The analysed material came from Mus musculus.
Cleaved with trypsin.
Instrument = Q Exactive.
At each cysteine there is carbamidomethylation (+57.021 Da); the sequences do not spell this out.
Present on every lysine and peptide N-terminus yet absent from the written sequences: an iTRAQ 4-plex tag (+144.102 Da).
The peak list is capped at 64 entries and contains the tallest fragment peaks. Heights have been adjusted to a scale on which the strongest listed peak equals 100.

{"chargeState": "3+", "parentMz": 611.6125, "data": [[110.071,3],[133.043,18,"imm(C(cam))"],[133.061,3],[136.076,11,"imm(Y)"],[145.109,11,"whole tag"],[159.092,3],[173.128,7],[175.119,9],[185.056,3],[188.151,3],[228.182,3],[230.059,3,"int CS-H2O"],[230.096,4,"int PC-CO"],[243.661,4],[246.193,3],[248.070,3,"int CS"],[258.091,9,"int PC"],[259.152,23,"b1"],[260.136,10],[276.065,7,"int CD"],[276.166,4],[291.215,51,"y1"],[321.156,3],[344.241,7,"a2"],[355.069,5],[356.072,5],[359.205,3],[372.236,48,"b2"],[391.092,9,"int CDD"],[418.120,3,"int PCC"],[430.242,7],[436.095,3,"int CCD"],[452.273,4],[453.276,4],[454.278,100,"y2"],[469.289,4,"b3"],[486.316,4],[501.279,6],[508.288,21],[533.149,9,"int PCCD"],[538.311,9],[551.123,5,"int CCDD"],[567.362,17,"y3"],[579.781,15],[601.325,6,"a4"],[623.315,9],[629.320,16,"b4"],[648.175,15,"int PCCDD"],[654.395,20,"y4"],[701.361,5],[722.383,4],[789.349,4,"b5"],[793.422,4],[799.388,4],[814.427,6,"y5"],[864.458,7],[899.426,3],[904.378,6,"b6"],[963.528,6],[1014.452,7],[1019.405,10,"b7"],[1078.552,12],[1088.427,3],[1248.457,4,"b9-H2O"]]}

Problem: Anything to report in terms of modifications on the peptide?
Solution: None to report.

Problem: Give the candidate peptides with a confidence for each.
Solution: NLPCCDDCSIYK
Confidence: 0.99

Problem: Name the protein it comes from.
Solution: Protein FAM24A (Fam24a, Q8CF27), residues 71 to 82.

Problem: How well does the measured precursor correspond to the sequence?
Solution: Since the calculated m/z is 611.6122, the error works out to +0.5 ppm.

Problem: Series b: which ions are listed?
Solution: b1, b2, b3, b4, b5, b6 and b7.